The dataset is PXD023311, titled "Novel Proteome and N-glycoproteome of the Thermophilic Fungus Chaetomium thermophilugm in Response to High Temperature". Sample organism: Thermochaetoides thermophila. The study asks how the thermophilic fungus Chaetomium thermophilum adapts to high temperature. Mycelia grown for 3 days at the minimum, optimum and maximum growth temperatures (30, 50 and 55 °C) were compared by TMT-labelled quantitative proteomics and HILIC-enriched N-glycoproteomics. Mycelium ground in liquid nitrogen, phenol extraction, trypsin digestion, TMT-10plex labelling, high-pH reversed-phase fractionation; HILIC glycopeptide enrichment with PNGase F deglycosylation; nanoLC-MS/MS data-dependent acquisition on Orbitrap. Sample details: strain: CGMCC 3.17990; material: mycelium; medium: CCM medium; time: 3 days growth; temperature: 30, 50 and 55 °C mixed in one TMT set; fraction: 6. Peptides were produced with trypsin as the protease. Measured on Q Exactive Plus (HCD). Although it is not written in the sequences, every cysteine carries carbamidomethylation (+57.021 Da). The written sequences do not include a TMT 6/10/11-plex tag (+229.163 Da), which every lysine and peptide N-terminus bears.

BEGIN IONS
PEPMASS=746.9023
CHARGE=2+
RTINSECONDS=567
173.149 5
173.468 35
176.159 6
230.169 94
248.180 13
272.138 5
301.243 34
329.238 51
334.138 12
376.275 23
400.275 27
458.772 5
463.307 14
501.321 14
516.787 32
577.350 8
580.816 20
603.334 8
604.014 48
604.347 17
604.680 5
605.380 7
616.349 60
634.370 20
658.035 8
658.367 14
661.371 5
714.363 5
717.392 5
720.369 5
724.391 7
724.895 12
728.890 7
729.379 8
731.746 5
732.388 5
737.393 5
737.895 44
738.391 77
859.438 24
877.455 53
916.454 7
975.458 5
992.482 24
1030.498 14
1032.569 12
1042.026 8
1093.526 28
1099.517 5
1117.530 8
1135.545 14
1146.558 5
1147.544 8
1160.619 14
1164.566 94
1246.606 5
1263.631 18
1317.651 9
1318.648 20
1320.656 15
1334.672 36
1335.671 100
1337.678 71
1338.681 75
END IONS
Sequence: VATDENGNSK
Match confidence: high
Formula: C56[13C]8H107N15[15N]2O23
Calculated mass: 1491.7935 Da
Mass error: -2.3 ppm
Explained intensity: 51%
Cleavages seen: 8 of 9
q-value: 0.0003
Protein's organism: Chaetomium thermophilum
Order taken from the database: E5-N6
Assigned peaks:
whole tag 230.169
a1 301.243
b1 329.238
y1 376.275
b2 400.275
y2 463.307
b3 501.321
y3 577.350
b4 616.349
y4 634.370
prec-H2O++ 737.895
prec-NH3++ 738.391
b6 859.438
y6 877.455
b7 916.454
y7-NH3 975.458
y7 992.482
b8 1030.498
y8 1093.526
b9-H2O 1099.517
b9 1117.530
y9-H2O 1146.558
y9-NH3 1147.544
y9 1164.566